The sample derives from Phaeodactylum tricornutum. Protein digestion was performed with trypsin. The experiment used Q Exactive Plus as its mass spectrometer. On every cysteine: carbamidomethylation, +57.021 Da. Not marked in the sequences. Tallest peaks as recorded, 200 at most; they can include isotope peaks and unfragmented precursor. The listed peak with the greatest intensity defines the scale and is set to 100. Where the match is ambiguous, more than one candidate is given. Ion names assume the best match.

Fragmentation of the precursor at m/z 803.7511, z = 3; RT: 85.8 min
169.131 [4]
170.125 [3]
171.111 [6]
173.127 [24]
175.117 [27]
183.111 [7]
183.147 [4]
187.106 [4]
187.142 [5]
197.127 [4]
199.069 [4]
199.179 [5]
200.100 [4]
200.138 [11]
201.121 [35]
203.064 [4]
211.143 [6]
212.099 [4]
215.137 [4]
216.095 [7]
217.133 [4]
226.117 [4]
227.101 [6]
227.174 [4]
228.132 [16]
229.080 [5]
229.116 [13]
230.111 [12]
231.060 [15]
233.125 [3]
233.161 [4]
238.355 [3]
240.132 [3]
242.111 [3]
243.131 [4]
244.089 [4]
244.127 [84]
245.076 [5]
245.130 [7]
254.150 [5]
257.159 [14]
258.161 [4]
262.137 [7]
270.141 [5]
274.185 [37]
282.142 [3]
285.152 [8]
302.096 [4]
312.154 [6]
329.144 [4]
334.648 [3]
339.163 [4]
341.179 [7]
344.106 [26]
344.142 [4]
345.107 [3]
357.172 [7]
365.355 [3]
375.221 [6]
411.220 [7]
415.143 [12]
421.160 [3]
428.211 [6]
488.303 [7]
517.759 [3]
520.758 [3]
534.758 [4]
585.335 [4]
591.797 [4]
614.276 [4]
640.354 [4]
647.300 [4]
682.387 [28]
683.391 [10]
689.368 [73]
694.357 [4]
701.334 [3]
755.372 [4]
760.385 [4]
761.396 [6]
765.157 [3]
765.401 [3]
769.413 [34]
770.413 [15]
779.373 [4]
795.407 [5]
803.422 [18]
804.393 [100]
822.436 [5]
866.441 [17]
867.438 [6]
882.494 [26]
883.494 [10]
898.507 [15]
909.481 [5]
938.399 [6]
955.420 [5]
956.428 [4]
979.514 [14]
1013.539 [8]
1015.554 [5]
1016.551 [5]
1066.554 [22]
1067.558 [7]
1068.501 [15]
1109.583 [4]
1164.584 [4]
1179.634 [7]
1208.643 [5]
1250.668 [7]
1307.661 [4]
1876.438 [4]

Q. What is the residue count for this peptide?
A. 21 amino acid residues.

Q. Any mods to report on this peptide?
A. No modifications to list.

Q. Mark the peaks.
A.
m/z 175.117: y1
m/z 216.095: a2
m/z 244.089: b2
m/z 257.159: y2-NH3
m/z 258.161: y2-NH3 13C
m/z 274.185: y2
m/z 282.142: SPP internal
m/z 312.154: PVD internal
m/z 339.163: b3-H2O
m/z 357.172: b3
m/z 411.220: PVDV internal
m/z 534.758: b9²⁺
m/z 585.335: y5
m/z 682.387: y6
m/z 683.391: y6 13C
m/z 769.413: y7
m/z 770.413: y7 13C
m/z 882.494: y8
m/z 883.494: y8 13C
m/z 938.399: b8-NH3
m/z 955.420: b8
m/z 956.428: b8 13C
m/z 1013.539: y9
m/z 1068.501: b9

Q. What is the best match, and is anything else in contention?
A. QDLQHAFDLISQMISPPVDVR
Confidence in the match: 90%

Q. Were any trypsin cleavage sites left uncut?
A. Zero.

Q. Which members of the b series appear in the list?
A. b2, b3, b8 and b9.

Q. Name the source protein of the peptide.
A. PAS domain-containing protein (PTTT1_LOCUS38362, A0A8J9SEL1), residues 125 to 145.